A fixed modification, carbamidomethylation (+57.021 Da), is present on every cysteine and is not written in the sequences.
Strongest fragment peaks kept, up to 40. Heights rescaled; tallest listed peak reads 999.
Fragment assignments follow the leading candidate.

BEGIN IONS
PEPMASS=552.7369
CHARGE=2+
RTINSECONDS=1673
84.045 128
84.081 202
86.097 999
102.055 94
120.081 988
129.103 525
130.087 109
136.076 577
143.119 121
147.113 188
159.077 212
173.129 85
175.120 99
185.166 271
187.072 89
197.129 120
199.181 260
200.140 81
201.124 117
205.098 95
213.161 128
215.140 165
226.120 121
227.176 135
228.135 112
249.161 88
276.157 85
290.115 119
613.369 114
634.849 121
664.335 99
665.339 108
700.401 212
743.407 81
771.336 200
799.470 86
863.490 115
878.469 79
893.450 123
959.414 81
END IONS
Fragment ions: y1 +K at 147.113 | y7 at 771.336 | b2 +DA at 187.072 | y1-H2O at 129.103 | y1-NH3 at 130.087 | a2 at 159.077 | imm. E-H2O at 84.045 | imm. K-NH3 at 84.081 | imm. E at 102.055 | imm. F at 120.081 | imm. Y at 136.076
Call: DAFGEGYSMK (confidence 0.90)
Molecular formula: C48H69N11O17S; Monoisotopic mass: 1103.4594 Da; Mass error: -0.1 ppm; Intensity explained: 43%; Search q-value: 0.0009; Neutral mass: 1103.459 Da; Order taken from the database: D1-A2, G4-M9

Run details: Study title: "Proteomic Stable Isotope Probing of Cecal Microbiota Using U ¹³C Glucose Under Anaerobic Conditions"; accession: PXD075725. Sample conditions: organism: mouse cecal microbiota; treatment: 100% U-13C glucose labelling; medium: deoxygenated M9 medium with 0.3 g/L sodium thioglycolate; setting: anaerobic incubation. The peptides result from digestion with trypsin. Mass spectrometer: Orbitrap Fusion Lumos. Fragmentation method: HCD.